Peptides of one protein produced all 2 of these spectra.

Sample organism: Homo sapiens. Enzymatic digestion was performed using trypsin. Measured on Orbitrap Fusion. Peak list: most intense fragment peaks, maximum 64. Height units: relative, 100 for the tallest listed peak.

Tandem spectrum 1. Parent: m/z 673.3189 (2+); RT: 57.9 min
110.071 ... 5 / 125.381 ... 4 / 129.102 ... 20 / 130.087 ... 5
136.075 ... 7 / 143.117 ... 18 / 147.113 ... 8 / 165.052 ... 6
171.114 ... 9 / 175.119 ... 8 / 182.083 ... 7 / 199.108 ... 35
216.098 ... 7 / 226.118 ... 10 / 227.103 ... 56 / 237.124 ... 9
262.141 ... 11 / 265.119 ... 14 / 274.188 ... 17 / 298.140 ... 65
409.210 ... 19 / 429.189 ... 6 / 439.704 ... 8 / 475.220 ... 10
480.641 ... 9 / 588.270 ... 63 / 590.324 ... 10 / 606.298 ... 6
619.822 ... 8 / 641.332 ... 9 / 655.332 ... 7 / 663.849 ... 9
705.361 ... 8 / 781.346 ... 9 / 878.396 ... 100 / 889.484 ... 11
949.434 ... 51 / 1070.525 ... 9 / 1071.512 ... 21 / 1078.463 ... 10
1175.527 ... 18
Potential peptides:
* AVPEAPGTVEC[+58.0055]SK | 99%
Peaks accounted for: y1 at 147.113, y7 at 781.346, y8 at 878.396, y8^2 at 439.704, y9 at 949.434, y9^2 at 475.220, y10 at 1078.463, y11 at 1175.527, y11^2 at 588.270, b2 at 171.114, y1-18 at 129.102, y1-17 at 130.087, b8-18 at 705.361, a2 at 143.117, internal PE-28 at 199.108, internal APG at 226.118, internal PE at 227.103, internal PEA at 298.140

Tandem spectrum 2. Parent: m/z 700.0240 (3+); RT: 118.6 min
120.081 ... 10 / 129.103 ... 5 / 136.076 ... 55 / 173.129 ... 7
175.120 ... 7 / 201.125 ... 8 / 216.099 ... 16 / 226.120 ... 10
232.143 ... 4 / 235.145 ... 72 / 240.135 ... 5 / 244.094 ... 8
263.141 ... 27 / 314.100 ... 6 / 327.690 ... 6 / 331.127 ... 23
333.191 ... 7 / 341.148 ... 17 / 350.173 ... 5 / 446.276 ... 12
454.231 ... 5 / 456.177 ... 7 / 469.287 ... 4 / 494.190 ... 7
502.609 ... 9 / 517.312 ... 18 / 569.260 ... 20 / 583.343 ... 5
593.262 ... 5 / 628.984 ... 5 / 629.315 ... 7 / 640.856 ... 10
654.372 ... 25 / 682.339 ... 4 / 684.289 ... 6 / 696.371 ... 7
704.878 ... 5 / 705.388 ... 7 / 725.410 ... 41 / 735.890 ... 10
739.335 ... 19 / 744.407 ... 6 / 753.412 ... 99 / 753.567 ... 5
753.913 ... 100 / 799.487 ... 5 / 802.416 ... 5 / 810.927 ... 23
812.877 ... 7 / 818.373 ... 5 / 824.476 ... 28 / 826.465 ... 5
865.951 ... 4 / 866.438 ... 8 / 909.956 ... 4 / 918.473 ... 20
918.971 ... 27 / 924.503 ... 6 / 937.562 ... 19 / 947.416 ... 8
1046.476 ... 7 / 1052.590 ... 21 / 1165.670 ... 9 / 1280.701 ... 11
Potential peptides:
* VYSQDPQDLDIVAHALTGR | 99%
Peaks accounted for: y1 at 175.120, y2 at 232.143, y3 at 333.191, y4 at 446.276, y5 at 517.312, y6 at 654.372, y6^2 at 327.690, y7 at 725.410, y8 at 824.476, y9 at 937.562, y9^2 at 469.287, y10 at 1052.590, y11 at 1165.670, y11^2 at 583.343, y12 at 1280.701, y12^2 at 640.856, y13^2 at 704.878, y14^2 at 753.412, y15^2 at 810.927, y17^2 at 918.473, b2 at 263.141, b3 at 350.173, b5 at 593.262, b7 at 818.373, b9 at 1046.476, y13-17^2 at 696.371, y14-18^2 at 744.407, y15-17^2 at 802.416, y16-18^2 at 865.951, y16-17^2 at 866.438, y17-17^2 at 909.956, a2 at 235.145, internal SQ at 216.099, internal PQ at 226.120, internal QD at 244.094, internal SQD at 331.127, internal QDP at 341.148, internal PQDL at 454.231, internal DPQD at 456.177, internal YSQD at 494.190, internal PQDLD at 569.260, Y immonium at 136.076, y14^2 iso1 at 753.913, y17^2 iso1 at 918.971

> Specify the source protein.
Rho GTPase-activating protein 31 (ARHGAP31, Q2M1Z3).

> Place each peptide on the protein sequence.
AVPEAPGTVECSK (562-574), VYSQDPQDLDIVAHALTGR (1157-1175).

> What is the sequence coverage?
32 of 1444 residues; coverage 2%.